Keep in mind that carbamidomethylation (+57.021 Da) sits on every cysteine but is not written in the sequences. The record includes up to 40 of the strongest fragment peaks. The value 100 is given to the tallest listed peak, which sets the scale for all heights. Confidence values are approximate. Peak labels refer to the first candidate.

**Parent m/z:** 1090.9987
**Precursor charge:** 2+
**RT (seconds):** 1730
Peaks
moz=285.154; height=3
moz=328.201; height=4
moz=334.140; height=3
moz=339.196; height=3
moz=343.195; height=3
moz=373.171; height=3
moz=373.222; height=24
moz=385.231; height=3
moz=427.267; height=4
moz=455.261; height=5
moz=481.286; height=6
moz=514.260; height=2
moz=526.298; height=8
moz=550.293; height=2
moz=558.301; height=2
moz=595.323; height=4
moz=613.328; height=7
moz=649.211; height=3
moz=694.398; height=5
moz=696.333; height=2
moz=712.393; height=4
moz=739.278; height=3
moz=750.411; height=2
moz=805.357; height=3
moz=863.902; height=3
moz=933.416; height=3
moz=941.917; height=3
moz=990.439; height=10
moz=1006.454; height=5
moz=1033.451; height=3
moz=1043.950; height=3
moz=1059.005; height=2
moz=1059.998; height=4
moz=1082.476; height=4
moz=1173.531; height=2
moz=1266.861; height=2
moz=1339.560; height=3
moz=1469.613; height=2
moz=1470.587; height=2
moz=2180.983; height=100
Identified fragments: {"y3+": 373.222, "y5+": 558.301, "y7+": 805.357, "y8+": 933.416, "y9+": 990.439, "y13+": 1469.613, "b4+": 285.154, "b6+": 455.261, "b7+": 526.298, "b8+": 613.328, "b9+": 712.393, "b8-H2O+": 595.323, "b9-H2O+": 694.398, "b13-H2O+": 1173.531, "a6+": 427.267, "p-NH3++": 1082.476, "p+": 2180.983}
Putative peptide: AVGGGIASVMM(+15.99)NSGQSCNAPTR
Assignment confidence: 50%
Other candidates: AVGGGIASVM(+15.99)MNSGQSCNAPTR [35%]; another sequence or form [15%]
These differ only in where the modification sits.
Source protein: Aldehyde dehydrogenase family protein (CA606_13260, A0A290MMB3)
Taxon: Caulobacter vibrioides
Measured neutral mass: 2179.983 Da

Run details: The sample was prepared from Caulobacter vibrioides NA1000. Conditions of this sample: strain: NA1000; material: whole cells. Proteins were cut into peptides with trypsin. Tandem mass spectra were obtained on timsTOF Pro.